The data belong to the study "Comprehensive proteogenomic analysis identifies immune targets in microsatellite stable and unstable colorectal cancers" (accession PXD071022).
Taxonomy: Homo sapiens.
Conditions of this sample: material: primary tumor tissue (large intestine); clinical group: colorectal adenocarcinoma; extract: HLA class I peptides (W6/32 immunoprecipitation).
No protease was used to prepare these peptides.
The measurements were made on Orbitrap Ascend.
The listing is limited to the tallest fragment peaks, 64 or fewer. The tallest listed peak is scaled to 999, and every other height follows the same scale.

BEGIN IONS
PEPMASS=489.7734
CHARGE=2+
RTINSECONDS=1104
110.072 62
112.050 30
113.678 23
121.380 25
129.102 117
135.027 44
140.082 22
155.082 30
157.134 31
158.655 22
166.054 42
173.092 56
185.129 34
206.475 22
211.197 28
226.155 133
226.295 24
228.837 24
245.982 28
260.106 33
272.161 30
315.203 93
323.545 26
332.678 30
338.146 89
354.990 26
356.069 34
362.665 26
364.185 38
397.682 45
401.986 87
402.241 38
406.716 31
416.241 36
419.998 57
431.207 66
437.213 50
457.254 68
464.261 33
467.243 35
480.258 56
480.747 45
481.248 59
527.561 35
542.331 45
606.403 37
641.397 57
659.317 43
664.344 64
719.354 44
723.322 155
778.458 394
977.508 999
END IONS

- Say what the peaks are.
  y3 +PKA = 315.203, y5 +VQ = 542.331, y6 +V = 641.397, y7 +H = 778.458, b3 +AEH = 338.146, b4 +V = 437.213, b6 +VQ = 664.344, b6++ = 332.678, a2 = 173.092, internal HVVQ = 464.261, H immonium = 110.072

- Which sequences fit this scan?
  AEHVVQPKA
Chance of being right: 95%
Next best: none close

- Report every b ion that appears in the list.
  b3, b4 and b6.

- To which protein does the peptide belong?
  PR domain zinc finger protein 1 (PRDM1, O75626), residues 525 to 533.